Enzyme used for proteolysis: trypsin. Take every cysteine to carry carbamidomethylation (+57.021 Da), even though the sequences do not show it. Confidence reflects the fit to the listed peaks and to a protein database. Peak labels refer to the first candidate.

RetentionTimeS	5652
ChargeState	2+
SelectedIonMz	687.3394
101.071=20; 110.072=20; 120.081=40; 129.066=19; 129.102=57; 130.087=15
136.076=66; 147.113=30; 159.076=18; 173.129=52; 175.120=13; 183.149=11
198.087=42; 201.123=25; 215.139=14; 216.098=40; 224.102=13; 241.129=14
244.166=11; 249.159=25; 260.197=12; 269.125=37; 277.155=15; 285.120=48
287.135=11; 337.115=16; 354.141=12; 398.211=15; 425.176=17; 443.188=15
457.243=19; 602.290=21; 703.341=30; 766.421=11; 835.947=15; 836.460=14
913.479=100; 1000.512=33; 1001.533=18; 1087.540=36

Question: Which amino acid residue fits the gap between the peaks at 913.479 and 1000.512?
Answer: The residue mass of serine (S) is 87.032, which matches the gap of 87.033.

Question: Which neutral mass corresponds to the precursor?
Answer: The expression (m/z − 1.00728) × 2 evaluates to 1372.664 Da.

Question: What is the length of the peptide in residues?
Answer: A total of 14 residues.

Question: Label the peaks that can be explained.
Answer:
y2: 285.12
y5: 602.29
y6: 703.34
y8: 913.48
y8 2+: 457.24
y9: 1000.51
y10: 1087.54
b2: 129.07
b3: 216.10
b4: 287.14
b3-H2O: 198.09
b4-H2O: 269.13
b6-H2O: 443.19
a2: 101.07
internal-AS: 159.08
internal-LT: 215.14
imm(H): 110.07
imm(F): 120.08

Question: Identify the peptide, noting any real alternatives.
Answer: GASASSPLTGFLHE
Confidence in the match: 99%

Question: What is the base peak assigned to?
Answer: For m/z 913.479, the assignment is y8: the last 8 residues (PLTGFLHE), charge 1+.

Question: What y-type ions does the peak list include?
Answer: y2, y5, y6, y8, y9 and y10.

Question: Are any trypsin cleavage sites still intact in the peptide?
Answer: The peptide contains none.

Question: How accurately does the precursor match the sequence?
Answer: Referenced to the computed m/z of 687.3384, the error is +1.4 ppm.